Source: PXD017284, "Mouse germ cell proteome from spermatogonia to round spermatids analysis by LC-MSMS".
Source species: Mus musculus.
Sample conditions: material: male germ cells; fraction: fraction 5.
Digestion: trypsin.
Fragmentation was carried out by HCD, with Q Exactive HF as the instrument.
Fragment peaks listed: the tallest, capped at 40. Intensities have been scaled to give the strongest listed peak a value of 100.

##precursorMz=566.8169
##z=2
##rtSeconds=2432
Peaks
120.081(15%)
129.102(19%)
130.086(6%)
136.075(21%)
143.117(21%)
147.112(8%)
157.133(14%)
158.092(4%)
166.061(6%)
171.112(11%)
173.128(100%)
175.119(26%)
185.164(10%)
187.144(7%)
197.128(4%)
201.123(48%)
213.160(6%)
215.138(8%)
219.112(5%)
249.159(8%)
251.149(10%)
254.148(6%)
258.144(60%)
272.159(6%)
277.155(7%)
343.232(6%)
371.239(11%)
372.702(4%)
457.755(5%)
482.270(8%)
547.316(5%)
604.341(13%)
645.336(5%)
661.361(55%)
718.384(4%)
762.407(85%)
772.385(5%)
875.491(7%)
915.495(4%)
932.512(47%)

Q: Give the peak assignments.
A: y1 = 175.119, y5 = 547.316, y6 = 604.341, y7 = 661.361, y8 = 762.407, y9 = 875.491, y10 = 932.512, b2 = 201.123, b3 = 258.144, y1-NH3 = 158.092, y3-H2O = 371.239, y8-H2O^2 = 372.702, y10-NH3 = 915.495, y10-H2O^2 = 457.755, a2 = 173.128, int LG-CO = 143.117, int LG = 171.112, int LT-CO = 187.144, int LT-H2O = 197.128, int LT = 215.138, int GLT-H2O = 254.148, int GLT = 272.159

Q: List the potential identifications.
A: SLGLTGGSATIR, 0.99

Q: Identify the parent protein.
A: Tether containing UBX domain for GLUT4 (Aspscr1, Q8VBT9), residues 158 to 169.

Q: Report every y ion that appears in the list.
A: y1, y5, y6, y7, y8, y9 and y10.

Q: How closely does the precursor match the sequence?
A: Expected m/z 566.8197; deviation -4.9 ppm.